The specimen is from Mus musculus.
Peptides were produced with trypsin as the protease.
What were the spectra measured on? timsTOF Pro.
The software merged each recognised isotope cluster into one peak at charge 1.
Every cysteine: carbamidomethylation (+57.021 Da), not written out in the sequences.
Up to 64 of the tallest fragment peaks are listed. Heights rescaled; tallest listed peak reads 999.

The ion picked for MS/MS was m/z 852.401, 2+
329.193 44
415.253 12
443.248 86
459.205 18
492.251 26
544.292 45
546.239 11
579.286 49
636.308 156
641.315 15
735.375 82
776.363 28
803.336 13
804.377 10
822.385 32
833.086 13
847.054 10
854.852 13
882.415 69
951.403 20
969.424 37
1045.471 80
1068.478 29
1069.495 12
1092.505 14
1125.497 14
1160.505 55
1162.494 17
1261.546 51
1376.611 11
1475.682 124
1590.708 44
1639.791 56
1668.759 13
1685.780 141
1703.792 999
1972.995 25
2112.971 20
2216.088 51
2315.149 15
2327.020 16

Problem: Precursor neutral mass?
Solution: (m/z − 1.00728) × 2 = 1702.787 Da.

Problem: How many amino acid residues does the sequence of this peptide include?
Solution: 14 residues.

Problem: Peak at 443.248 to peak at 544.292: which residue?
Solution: Spacing 101.044 -> threonine (T), residue mass 101.048.

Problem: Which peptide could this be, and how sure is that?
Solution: IDK[+86.0368]TDYM[+15.9949]VGSYGPR (90%)

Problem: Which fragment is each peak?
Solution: [(329.193, "y3"), (492.251, "y4"), (579.286, "y5"), (636.308, "y6"), (735.375, "y7"), (882.415, "y8"), (1045.471, "y9"), (1160.505, "y10"), (1261.546, "y11"), (1475.682, "y12"), (1590.708, "y13"), (443.248, "b3"), (544.292, "b4"), (822.385, "b6"), (969.424, "b7"), (1068.478, "b8"), (1125.497, "b9"), (641.315, "b5-18"), (804.377, "b6-18"), (951.403, "b7-18"), (415.253, "a3"), (1703.792, "precursor"), (546.239, "DK[+86.0368]TD internal")]